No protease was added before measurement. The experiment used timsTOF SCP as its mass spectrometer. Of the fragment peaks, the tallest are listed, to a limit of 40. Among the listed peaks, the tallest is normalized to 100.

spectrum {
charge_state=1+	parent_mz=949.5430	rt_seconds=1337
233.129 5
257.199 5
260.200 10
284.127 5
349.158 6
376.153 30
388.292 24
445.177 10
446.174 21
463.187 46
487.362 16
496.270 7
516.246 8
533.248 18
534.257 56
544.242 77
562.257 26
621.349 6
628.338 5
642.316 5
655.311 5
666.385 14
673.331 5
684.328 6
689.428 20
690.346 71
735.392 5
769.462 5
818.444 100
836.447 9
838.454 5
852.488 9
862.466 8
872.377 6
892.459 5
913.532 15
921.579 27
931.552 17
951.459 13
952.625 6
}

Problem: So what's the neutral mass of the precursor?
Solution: That works out to 948.536 Da: (m/z − 1.00728) × 1.

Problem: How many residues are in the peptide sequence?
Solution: Peptide length = 8 residues.

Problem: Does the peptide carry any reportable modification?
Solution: Negative.

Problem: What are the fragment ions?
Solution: a2 at 233.129, internal KK at 257.199, y2 at 260.200, b3 at 376.153, y3 at 388.292, b4-H2O at 445.177, b4 at 463.187, y4 at 487.362, a5 at 534.257, b5-H2O at 544.242, b5 at 562.257, b6-NH3 at 673.331, y6 at 689.428, b6 at 690.346, b7 at 818.444, y7 at 852.488, precursor-H2O at 931.552

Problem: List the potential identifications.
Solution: PYDSVKKI
Assignment confidence: 99%